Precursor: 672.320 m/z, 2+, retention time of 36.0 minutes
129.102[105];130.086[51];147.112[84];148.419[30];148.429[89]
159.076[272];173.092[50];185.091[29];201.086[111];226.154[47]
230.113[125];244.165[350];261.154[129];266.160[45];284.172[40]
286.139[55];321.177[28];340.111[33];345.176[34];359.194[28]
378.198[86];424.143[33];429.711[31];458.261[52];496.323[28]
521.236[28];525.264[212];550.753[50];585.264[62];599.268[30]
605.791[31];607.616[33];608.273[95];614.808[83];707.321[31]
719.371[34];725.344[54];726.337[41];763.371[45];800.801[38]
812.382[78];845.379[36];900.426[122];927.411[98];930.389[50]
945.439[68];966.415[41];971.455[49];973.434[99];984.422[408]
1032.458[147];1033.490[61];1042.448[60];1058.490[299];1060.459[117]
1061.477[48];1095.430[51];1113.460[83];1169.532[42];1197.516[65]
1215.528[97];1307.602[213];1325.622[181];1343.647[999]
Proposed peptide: DGISAHELQSHK plus a sodium ion in place of a proton (+21.982 Da), site not determined (good, 90%)
Source protein: Glutamate dehydrogenase (g.30546, A0A1B6F7Z4)
Position in protein: 326-337
Neutral mass: 1342.625 Da
Peak assignments:
m/z 129.102: y1-H2O
m/z 130.086: y1-NH3
m/z 147.112: y1
m/z 266.160: y2-H2O
m/z 284.172: y2
m/z 286.139: b3
m/z 521.236: y9-NH3(2+)
m/z 599.268: b11(2+)
m/z 605.791: y11-H2O(2+)
m/z 614.808: y11(2+)
m/z 763.371: y6
m/z 845.379: b8
m/z 900.426: y7
m/z 945.439: a9
m/z 971.455: y8
m/z 973.434: b9
m/z 1042.448: b10-H2O
m/z 1058.490: y9
m/z 1060.459: b10
m/z 1169.532: a11
m/z 1197.516: b11

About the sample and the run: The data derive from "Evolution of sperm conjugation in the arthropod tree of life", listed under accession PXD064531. Conditions of this sample: organism: Cuerna striata; material: spermatostyles (pooled from several males); extract: SDS-PAGE gel slice, in-gel tryptic digest; fraction: gel slice 3. Peptides were generated by digestion with trypsin. Spectra from Orbitrap Fusion Lumos.